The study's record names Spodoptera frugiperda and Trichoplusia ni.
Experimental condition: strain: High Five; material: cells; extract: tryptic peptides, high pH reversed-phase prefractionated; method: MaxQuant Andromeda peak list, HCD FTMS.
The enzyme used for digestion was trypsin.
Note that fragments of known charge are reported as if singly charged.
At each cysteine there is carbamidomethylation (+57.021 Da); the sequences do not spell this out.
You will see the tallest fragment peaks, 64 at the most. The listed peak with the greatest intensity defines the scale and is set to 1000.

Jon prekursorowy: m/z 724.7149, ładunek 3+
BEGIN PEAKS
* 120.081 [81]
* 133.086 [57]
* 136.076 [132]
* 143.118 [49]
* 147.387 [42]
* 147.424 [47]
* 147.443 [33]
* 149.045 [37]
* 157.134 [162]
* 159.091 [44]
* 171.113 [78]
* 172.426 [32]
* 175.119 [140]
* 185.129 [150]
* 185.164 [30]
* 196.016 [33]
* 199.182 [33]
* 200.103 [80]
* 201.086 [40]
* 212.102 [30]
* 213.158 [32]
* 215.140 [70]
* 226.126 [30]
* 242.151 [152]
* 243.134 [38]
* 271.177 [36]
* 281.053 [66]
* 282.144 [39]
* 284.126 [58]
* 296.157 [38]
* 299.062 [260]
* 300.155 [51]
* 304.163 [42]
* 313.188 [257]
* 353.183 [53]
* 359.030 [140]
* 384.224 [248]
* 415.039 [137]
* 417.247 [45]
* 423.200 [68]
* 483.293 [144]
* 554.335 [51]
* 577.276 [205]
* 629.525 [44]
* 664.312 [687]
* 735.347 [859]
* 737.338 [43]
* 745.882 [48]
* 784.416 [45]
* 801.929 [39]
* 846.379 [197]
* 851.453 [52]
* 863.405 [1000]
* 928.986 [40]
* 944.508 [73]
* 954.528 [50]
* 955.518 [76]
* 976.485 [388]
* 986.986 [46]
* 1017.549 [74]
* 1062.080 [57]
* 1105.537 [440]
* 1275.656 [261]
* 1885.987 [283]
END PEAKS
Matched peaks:
int(AV-CO)	143.118
a2	157.134
int(AV)	171.113
y1	175.119
b2	185.129
int(QA)	200.103
int(AE)	201.086
int(TL)	215.140
int(LQ)	242.151
int(LE)	243.134
int(VAE-H2O)	282.144
b3-NH3	296.157
int(VAE)	300.155
y2	304.163
b3	313.188
b4	384.224
y3	417.247
y7-H2O(2+)	423.200
b5	483.293
b6	554.335
y4	577.276
y5	664.312
y6	735.347
b8	784.416
y7-NH3	846.379
y7	863.405
b10	954.528
y8	976.485
y9	1105.537
y11	1275.656
Peptide candidates: {"ALQAVAETLGLELQASCLER": "99%"}
PTMs: only the fixed ones
Calculated monoisotopic mass: 2171.1256 Da
Precursor error: -1.3 ppm
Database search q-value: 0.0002
From protein: RISC-loading complex subunit tarbp2-like isoform X1 (LOC113508570, A0A7E5X506)
Taxon: Trichoplusia ni
Measured neutral mass: 2171.123 Da
Stretches of unproven order: A1-L2, E7-T8